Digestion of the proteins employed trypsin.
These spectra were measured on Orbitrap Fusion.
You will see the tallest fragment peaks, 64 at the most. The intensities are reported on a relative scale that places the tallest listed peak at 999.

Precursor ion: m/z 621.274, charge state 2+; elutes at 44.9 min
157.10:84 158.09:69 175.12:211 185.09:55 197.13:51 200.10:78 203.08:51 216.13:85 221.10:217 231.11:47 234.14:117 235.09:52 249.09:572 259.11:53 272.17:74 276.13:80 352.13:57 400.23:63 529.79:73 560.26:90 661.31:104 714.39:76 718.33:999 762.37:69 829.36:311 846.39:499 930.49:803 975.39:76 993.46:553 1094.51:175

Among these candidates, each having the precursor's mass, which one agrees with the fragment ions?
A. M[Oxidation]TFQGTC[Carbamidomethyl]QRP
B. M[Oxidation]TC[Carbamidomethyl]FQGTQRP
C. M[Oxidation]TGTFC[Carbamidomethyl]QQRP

Pick A, M[Oxidation]TFQGTC[Carbamidomethyl]QRP.

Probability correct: 0.99
Annotated peaks:
272.17	y2
400.23	y3
560.26	y4
661.31	y5
718.33	y6
846.39	y7
993.46	y8
1094.51	y9
249.09	b2
829.36	y7-NH3
185.09	b2-CH4SO
221.10	a2